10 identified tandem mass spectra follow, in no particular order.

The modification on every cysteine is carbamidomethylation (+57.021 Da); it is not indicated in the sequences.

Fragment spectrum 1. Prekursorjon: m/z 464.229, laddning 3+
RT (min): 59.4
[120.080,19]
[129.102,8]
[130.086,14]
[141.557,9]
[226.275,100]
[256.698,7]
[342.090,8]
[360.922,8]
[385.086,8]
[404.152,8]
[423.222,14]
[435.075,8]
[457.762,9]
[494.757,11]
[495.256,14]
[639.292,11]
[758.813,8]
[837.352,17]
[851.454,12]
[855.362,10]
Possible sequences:
1. LCEHVESIFEK, 99%
Protein match: Phosphofructokinase domain-containing protein (CHLRE_06g262900v5, A8HX70)
Neutral mass: 1389.665 Da
Fragment assignments: {"imm(F)": 120.080, "y1-H2O": 129.102, "y1-NH3": 130.086, "y3": 423.222, "y8++": 494.757, "y8++ M+1": 495.256, "b5": 639.292, "b7-H2O": 837.352, "y7": 851.454, "b7": 855.362}

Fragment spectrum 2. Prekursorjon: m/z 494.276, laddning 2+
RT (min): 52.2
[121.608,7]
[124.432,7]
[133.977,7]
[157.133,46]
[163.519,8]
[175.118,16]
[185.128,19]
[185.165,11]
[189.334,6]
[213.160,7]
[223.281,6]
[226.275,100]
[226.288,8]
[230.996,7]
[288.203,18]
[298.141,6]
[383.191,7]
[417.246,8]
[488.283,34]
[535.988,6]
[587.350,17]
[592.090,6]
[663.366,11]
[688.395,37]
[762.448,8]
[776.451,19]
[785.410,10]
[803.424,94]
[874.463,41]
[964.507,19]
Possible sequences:
1. LADTVAELR, 99%
Protein match: Kinesin motor domain-containing protein (CHLRE_13g588600v5, A0A2K3D0X3)
Neutral mass: 986.537 Da
Fragment assignments: {"a2": 157.133, "y1": 175.118, "b2": 185.128, "y2": 288.203, "b4-H2O": 383.191, "y3": 417.246, "y4": 488.283, "y5": 587.350, "y6": 688.395, "y7-H2O": 785.410, "y7": 803.424, "y8": 874.463}

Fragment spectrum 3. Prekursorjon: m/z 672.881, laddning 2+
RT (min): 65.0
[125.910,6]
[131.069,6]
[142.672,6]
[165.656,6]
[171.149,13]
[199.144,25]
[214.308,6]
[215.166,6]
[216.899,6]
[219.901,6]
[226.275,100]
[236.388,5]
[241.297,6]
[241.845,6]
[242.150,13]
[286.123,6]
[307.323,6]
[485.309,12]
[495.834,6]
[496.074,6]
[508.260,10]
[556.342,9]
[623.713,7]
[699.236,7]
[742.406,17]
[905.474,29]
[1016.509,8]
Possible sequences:
1. VVLQYGEAPAGIK, 90%
Protein match: Dynamin-related GTPase (CHLRE_02g079550v5, A0A2K3E0G2)
Neutral mass: 1343.747 Da
Fragment assignments: {"a2": 171.149, "b2": 199.144, "int(AGI)": 242.150, "y5": 485.309, "y10-H2O++": 508.260, "y6": 556.342, "y8": 742.406, "y9": 905.474, "y10-NH3": 1016.509}

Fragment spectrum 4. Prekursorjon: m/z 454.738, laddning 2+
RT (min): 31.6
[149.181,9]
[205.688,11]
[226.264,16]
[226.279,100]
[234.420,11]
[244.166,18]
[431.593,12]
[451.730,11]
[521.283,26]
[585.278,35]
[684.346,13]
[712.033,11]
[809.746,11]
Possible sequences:
1. [Gln->pyro-Glu]-QLVGM[Oxidation]HPK, 90%
Protein match: Elongation factor 3 (CHLRE_04g222700v5, A8ISZ1)
Neutral mass: 907.461 Da
Fragment assignments: {"y2": 244.166, "y5-CH4SO": 521.283, "y5": 585.278, "y6": 684.346}

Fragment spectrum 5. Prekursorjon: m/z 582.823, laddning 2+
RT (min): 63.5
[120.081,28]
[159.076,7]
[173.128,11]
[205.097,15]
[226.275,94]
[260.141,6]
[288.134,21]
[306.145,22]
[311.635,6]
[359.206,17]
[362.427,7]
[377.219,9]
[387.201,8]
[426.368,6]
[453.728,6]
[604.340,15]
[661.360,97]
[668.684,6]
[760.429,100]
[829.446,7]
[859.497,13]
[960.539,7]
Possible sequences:
1. FGTVVGGLTTGR, 90%
Protein match: Acyl-coenzyme A oxidase (CHLRE_16g687350v5, A0A2K3CUM5)
Neutral mass: 1163.631 Da
Fragment assignments: {"imm(F)": 120.081, "int(GT)": 159.076, "b2": 205.097, "b3-H2O": 288.134, "b3": 306.145, "b4-H2O": 387.201, "y6": 604.340, "y7": 661.360, "y8": 760.429, "y9": 859.497, "y10": 960.539}

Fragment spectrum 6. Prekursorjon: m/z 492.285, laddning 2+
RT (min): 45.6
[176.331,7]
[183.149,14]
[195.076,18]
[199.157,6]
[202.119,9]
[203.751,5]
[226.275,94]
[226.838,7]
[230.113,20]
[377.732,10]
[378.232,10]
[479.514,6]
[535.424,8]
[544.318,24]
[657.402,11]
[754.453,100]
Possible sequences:
1. TQPLAQLGR, 90%
Protein match: Splicing factor 3a, subunit 3 (CHLRE_06g297750v5, A0A2K3DQQ7)
Neutral mass: 982.555 Da
Fragment assignments: {"a2": 202.119, "b2": 230.113, "y7++": 377.732, "y5": 544.318, "y6": 657.402, "y7": 754.453}

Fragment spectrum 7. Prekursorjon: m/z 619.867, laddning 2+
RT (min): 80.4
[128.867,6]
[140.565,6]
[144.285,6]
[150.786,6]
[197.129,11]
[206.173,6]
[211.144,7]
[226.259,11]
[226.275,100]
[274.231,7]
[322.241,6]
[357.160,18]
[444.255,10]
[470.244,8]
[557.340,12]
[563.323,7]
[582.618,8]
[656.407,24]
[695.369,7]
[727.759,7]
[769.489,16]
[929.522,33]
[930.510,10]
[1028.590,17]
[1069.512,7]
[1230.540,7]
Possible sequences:
1. LPVCIVLAPTR, 99%
Protein match: RNA helicase (CHLRE_02g118300v5, A8JGT1)
Neutral mass: 1237.719 Da
Fragment assignments: {"b2": 211.144, "int(PVC)": 357.160, "y4": 444.255, "b4": 470.244, "y5": 557.340, "y10++": 563.323, "y6": 656.407, "y7": 769.489, "y8": 929.522, "y9": 1028.590}

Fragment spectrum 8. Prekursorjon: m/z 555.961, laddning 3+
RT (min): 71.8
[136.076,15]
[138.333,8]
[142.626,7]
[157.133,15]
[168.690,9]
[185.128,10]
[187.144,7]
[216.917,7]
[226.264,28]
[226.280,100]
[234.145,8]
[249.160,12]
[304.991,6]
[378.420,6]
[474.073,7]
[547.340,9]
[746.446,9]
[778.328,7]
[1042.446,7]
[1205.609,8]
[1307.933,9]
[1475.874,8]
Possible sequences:
1. AIYISNEEAQLTVSK, 90%
Neutral mass: 1664.861 Da
Fragment assignments: {"imm(Y)": 136.076, "a2": 157.133, "b2": 185.128, "y2": 234.145, "y5": 547.340, "y7": 746.446, "y11": 1205.609}

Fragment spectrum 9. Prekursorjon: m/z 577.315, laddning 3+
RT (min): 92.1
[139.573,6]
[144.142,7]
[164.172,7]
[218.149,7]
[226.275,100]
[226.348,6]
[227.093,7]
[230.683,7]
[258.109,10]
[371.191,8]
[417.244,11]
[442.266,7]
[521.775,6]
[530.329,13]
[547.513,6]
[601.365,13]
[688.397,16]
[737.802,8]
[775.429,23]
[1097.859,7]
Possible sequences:
1. LGEAVLDGSLSSALAQAK, 90%
Protein match: Uncharacterized protein (CHLRE_03g184050v5, A0A2K3DXZ3)
Neutral mass: 1728.923 Da
Fragment assignments: {"y2": 218.149, "int(GEA)": 258.109, "b4": 371.191, "y4": 417.244, "y5": 530.329, "y6": 601.365, "y7": 688.397, "y8": 775.429}

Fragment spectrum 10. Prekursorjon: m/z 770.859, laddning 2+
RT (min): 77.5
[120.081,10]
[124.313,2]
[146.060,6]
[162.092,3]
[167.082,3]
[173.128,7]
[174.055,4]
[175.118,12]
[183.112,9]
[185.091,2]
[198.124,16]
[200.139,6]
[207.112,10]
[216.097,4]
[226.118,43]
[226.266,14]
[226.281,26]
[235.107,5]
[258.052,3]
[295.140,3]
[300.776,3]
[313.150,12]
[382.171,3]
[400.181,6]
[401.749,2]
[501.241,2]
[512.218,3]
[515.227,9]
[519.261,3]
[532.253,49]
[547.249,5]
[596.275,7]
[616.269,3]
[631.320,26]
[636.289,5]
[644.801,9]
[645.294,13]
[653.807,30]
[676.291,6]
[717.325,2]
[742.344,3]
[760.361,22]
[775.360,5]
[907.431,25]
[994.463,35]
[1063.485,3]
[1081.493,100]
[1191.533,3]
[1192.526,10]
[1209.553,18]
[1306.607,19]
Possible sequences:
1. FSPQSSFEVPMER, 99%
Protein match: Iron-sulfur cluster biosynthesis family (CHLRE_07g338350v5, A0A2K3DKE5)
Neutral mass: 1539.703 Da
Fragment assignments: {"imm(F)": 120.081, "int(SP-H2O)": 167.082, "y1": 175.118, "int(SP)": 185.091, "int(PQ-CO)": 198.124, "a2": 207.112, "int(QS)": 216.097, "int(PQ)": 226.118, "b2": 235.107, "int(SPQ-H2O)": 295.140, "int(SPQ)": 313.150, "int(SPQS)": 400.181, "y4-NH3": 515.227, "y4": 532.253, "b5": 547.249, "y10-H2O++": 596.275, "b6-H2O": 616.269, "y5": 631.320, "y11-H2O++": 644.801, "y11-NH3++": 645.294, "y11++": 653.807, "int(PQSSFE)": 676.291, "y6": 760.361, "y7": 907.431, "y8": 994.463, "y9-H2O": 1063.485, "y9": 1081.493, "y10-H2O": 1191.533, "y10-NH3": 1192.526, "y10": 1209.553, "y11": 1306.607}

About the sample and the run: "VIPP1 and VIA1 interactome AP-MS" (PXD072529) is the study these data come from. Species listed for the study: Synechocystis sp. PCC 6803 and Chlamydomonas reinhardtii. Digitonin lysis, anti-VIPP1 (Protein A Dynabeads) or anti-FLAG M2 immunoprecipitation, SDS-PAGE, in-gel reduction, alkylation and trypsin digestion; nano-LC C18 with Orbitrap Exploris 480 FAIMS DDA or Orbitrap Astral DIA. The sample: extract: co-immunoprecipitation eluate, in-gel trypsin digest. Protein digestion was performed with trypsin. Precursors were fragmented using HCD.